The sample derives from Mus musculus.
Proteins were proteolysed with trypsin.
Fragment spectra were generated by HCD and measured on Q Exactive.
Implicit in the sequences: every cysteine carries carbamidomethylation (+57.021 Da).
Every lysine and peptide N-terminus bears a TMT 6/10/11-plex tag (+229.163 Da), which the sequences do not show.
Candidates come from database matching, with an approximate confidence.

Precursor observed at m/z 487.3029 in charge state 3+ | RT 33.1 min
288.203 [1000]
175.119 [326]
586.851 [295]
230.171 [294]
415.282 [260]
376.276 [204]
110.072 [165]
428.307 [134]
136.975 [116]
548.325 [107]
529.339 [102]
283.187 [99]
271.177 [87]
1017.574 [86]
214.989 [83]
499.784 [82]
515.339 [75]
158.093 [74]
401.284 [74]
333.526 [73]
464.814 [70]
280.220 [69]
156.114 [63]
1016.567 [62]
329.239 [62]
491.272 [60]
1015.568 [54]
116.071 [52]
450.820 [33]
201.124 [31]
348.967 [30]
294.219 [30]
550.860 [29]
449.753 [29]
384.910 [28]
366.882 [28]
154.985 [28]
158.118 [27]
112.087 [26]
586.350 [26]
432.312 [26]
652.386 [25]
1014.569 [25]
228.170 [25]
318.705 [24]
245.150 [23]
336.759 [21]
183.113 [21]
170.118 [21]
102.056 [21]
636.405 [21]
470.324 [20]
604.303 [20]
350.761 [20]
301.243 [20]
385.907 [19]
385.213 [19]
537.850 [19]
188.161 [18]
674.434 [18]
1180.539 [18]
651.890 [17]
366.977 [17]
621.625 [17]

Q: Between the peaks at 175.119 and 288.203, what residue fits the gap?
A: The gap amounts to 113.084; the matching residue is leucine or isoleucine (L/I) at residue mass 113.084.

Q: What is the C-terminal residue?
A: Arginine, R.

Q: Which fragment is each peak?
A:
ion	m/z
imm E	102.056
imm R-NH3	112.087
y1-NH3	158.093
y1	175.119
tag ion	230.171
y2-NH3	271.177
y2	288.203
b1²⁺	294.219
b2²⁺	350.761
b3²⁺	415.282
b4²⁺	464.814
b5²⁺	529.339
b6²⁺	586.851

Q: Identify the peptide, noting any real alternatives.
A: KIEVEDLR [high, 99%]

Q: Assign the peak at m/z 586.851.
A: That's b6²⁺ at m/z 586.851, in other words the first 6 residues (KIEVED), charge 2+.

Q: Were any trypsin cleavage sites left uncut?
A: 1 left uncut: after K1.

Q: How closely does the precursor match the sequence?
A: The calculated value is m/z 487.3010, and the resulting error is +3.9 ppm.